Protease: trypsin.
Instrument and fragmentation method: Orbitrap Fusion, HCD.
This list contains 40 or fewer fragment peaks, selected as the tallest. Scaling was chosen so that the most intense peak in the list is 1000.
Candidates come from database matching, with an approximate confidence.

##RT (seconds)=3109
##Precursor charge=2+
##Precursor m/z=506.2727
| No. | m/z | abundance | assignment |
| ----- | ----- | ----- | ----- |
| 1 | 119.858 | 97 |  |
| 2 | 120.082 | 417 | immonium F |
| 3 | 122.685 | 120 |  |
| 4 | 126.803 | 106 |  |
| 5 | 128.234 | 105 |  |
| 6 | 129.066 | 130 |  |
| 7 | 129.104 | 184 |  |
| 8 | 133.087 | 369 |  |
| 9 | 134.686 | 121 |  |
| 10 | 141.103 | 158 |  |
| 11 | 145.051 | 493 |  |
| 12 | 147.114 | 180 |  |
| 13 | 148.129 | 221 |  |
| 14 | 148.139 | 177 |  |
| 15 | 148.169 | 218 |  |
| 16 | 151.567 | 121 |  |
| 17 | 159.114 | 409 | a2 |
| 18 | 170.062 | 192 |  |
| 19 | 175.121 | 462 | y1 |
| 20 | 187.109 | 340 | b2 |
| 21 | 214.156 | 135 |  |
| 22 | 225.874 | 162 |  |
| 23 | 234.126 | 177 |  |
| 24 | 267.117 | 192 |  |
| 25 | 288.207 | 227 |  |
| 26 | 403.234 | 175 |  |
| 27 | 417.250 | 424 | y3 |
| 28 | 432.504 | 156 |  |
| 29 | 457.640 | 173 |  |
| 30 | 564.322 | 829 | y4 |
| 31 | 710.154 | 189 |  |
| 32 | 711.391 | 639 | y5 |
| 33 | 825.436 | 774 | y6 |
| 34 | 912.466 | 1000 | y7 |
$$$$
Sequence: VSNFFLER
Posterior probability: 99%
Mods: none | Chemical formula: C47H70N12O13 | Calculated monoisotopic mass: 1010.5185 Da | Backbone bonds with an ion: 6 of 7 | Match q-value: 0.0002 | Order not fixed by the main ion series: L6-E7